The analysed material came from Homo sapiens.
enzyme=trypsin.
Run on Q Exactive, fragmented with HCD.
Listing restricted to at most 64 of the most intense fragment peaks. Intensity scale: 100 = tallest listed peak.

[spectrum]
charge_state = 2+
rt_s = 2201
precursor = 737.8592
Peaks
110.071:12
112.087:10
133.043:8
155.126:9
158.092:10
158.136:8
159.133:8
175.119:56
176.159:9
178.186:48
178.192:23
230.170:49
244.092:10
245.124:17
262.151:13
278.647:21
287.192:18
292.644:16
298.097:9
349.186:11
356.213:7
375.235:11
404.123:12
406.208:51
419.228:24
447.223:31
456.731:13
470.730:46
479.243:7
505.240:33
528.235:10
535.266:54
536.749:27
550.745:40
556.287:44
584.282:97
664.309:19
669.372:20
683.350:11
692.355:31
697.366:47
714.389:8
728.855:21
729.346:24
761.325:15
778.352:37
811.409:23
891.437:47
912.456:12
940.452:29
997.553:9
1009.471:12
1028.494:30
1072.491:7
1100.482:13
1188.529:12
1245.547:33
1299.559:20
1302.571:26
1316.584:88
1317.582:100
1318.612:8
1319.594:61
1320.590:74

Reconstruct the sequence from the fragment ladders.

Precursor: m/z 737.8592; charge: 2+; neutral mass: 1473.704 Da.

The y series is read from the C-terminus and starts from water plus a proton (19.018):
y1 175.119: +156.101 = R
y2 262.151: +87.032 = S
y3 375.235: +113.084 = L/I
y4 535.266: +160.031 = C(+57.02)
y5 664.309: +129.043 = E
y6 778.352: +114.043 = N
y7 891.437: +113.085 = L/I
y8 1028.494: +137.057 = H
y9 1188.529: +160.035 = C(+57.02)
Last y ion to whole peptide (MH+): 286.18 = G with the terminal +229.16

From the N-terminus, the b series, with one proton (1.007) as its origin:
b1 287.192: +286.185 = G with the terminal +229.16
b2 447.223: +160.031 = C(+57.02)
b3 584.282: +137.059 = H
b4 697.366: +113.084 = L/I
b5 811.409: +114.043 = N
b6 940.452: +129.043 = E
b7 1100.482: +160.030 = C(+57.02)
MH+ - H2O - last b ion: 356.22 = unidentified residues

Spectrum assigned to (tmt)-GC(cam)HINEC(cam)LSR (calc. 1473.702 Da). The ladders do not distinguish L from I.

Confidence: very high
Fragment annotation: y1+ 175.119, y2+ 262.151, y3+ 375.235, y4+ 535.266, y5+ 664.309, y6+ 778.352, y7+ 891.437, y8+ 1028.494, y9+ 1188.529, b1+ 287.192, b2+ 447.223, b3+ 584.282, b4+ 697.366, b5+ 811.409, b5++ 406.208, b6+ 940.452, b6++ 470.730, b7+ 1100.482, b7++ 550.745, y1-NH3+ 158.092, y2-NH3+ 245.124, y6-NH3+ 761.325, a2+ 419.228, a3+ 556.287, a4+ 669.372, a6+ 912.456, a7+ 1072.491, prec-H2O++ 728.855, prec-NH3++ 729.346, int(NE) 244.092, int(C(cam)H) 298.097, int(NEC(cam)) 404.123, immonium H 110.071, immonium R-NH3 112.087, immonium C(cam) 133.043, cleaved tag 230.170